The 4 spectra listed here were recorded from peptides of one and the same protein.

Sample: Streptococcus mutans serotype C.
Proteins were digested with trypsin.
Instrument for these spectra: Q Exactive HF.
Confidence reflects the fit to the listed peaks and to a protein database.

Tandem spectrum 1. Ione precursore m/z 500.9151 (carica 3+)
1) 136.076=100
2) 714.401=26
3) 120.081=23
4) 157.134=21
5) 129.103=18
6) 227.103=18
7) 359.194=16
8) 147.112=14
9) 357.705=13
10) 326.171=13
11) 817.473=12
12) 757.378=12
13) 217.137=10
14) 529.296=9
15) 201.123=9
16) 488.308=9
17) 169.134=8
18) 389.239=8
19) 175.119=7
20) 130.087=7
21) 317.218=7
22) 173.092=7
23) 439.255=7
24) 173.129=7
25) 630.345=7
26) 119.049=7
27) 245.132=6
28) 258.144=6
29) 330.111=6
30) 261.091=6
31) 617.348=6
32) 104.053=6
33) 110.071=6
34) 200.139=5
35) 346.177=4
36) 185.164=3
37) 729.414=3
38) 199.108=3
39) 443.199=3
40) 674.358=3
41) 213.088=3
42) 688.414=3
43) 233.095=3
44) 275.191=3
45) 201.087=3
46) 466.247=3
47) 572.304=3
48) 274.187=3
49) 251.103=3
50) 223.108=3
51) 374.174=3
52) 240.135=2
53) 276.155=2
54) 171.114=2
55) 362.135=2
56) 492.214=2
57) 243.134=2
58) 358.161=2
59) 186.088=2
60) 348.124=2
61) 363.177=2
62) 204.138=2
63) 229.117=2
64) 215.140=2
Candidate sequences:
- IMESYYPEVLEK (0.99)
Marked peaks:
1) 136.076=100 imm Y
2) 714.401=26 y6+
3) 120.081=23 none
4) 157.134=21 none
5) 129.103=18 y1-H2O+
6) 227.103=18 internal-PE
7) 359.194=16 none
8) 147.112=14 y1+
9) 357.705=13 y6++
10) 326.171=13 internal-PEV
11) 817.473=12 none
12) 757.378=12 none
13) 217.137=10 a2+
14) 529.296=9 none
15) 201.123=9 internal-EV-CO
16) 488.308=9 y4+
17) 169.134=8 none
18) 389.239=8 y3+
19) 175.119=7 none
20) 130.087=7 y1-NH3+
21) 317.218=7 none
22) 173.092=7 none
23) 439.255=7 internal-PEVL
24) 173.129=7 none
25) 630.345=7 none
26) 119.049=7 none
27) 245.132=6 b2+
28) 258.144=6 y2-H2O+
29) 330.111=6 internal-MES-H2O
30) 261.091=6 internal-ME
31) 617.348=6 y5+
32) 104.053=6 imm M
33) 110.071=6 none
34) 200.139=5 none
35) 346.177=4 a3+
36) 185.164=3 none
37) 729.414=3 none
38) 199.108=3 internal-PE-CO
39) 443.199=3 b4-H2O+
40) 674.358=3 none
41) 213.088=3 none
42) 688.414=3 none
43) 233.095=3 internal-ME-CO
44) 275.191=3 none
45) 201.087=3 none
46) 466.247=3 none
47) 572.304=3 none
48) 274.187=3 none
49) 251.103=3 internal-SY
50) 223.108=3 internal-SY-CO
51) 374.174=3 b3+
52) 240.135=2 none
53) 276.155=2 y2+
54) 171.114=2 none
55) 362.135=2 none
56) 492.214=2 none
57) 243.134=2 internal-LE
58) 358.161=2 none
59) 186.088=2 none
60) 348.124=2 internal-MES
61) 363.177=2 none
62) 204.138=2 none
63) 229.117=2 internal-EV
64) 215.140=2 internal-LE-CO

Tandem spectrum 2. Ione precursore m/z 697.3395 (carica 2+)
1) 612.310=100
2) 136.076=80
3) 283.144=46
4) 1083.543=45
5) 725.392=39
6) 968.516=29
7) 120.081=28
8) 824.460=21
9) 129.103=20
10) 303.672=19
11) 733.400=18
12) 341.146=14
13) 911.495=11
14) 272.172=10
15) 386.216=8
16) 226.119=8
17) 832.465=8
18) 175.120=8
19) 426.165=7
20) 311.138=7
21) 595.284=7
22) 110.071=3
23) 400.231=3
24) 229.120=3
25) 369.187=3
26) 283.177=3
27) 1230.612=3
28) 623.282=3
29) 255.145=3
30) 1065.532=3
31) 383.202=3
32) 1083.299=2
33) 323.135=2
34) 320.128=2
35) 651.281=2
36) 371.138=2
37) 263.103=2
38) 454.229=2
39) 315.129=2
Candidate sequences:
- YFDGSVIPENPR (0.99)
Marked peaks:
1) 612.310=100 y5+
2) 136.076=80 imm Y
3) 283.144=46 a2+
4) 1083.543=45 y10+
5) 725.392=39 y6+
6) 968.516=29 y9+
7) 120.081=28 imm F
8) 824.460=21 y7+
9) 129.103=20 none
10) 303.672=19 none
11) 733.400=18 none
12) 341.146=14 internal-PEN
13) 911.495=11 y8+
14) 272.172=10 y2+
15) 386.216=8 y3+
16) 226.119=8 none
17) 832.465=8 none
18) 175.120=8 y1+
19) 426.165=7 b3+
20) 311.138=7 b2+
21) 595.284=7 y5-NH3+
22) 110.071=3 none
23) 400.231=3 none
24) 229.120=3 none
25) 369.187=3 y3-NH3+
26) 283.177=3 none
27) 1230.612=3 y11+
28) 623.282=3 none
29) 255.145=3 y2-NH3+
30) 1065.532=3 y10-H2O+
31) 383.202=3 none
32) 1083.299=2 none
33) 323.135=2 internal-PEN-H2O
34) 320.128=2 none
35) 651.281=2 b6-H2O+
36) 371.138=2 none
37) 263.103=2 internal-FD
38) 454.229=2 internal-IPEN
39) 315.129=2 none

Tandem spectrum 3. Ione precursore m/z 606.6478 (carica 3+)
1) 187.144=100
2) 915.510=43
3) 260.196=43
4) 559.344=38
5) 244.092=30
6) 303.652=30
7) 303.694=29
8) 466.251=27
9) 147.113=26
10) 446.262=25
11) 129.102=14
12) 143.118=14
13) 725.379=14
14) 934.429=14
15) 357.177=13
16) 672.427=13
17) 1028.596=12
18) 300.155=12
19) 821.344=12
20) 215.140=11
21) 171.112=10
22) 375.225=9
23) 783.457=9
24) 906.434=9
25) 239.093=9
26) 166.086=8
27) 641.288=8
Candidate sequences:
- TIDAGSNMLDQLLADLK (0.99)
Marked peaks:
1) 187.144=100 a2+
2) 915.510=43 y8+
3) 260.196=43 y2+
4) 559.344=38 y5+
5) 244.092=30 internal-DQ
6) 303.652=30 none
7) 303.694=29 none
8) 466.251=27 none
9) 147.113=26 y1+
10) 446.262=25 y4+
11) 129.102=14 y1-H2O+
12) 143.118=14 none
13) 725.379=14 none
14) 934.429=14 none
15) 357.177=13 internal-LDQ
16) 672.427=13 y6+
17) 1028.596=12 y9+
18) 300.155=12 internal-IDA
19) 821.344=12 none
20) 215.140=11 b2+
21) 171.112=10 none
22) 375.225=9 y3+
23) 783.457=9 y7-NH3+
24) 906.434=9 none
25) 239.093=9 none
26) 166.086=8 none
27) 641.288=8 b7-H2O+

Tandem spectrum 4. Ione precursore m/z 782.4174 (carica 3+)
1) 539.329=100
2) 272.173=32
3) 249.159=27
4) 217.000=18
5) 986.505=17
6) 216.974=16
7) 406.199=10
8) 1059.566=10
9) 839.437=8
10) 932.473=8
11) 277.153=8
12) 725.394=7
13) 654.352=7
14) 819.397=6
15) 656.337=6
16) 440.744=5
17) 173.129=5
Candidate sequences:
- YIEIWNIVLSQFNADPAVPR (0.99)
Marked peaks:
1) 539.329=100 y5+
2) 272.173=32 y2+
3) 249.159=27 a2+
4) 217.000=18 none
5) 986.505=17 y9+
6) 216.974=16 none
7) 406.199=10 b3+
8) 1059.566=10 none
9) 839.437=8 y8+
10) 932.473=8 b7+
11) 277.153=8 b2+
12) 725.394=7 y7+
13) 654.352=7 y6+
14) 819.397=6 b6+
15) 656.337=6 none
16) 440.744=5 none
17) 173.129=5 none

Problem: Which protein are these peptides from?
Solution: Alanine--tRNA ligase (alaS, Q8CWY0).

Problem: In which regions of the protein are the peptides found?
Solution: YFDGSVIPENPR (51-62), YIEIWNIVLSQFNADPAVPR (198-217), IMESYYPEVLEK (337-348), TIDAGSNMLDQLLADLK (366-382).

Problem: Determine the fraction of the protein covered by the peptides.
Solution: Of the 872 residues in the protein, the peptides cover 61, or 7%.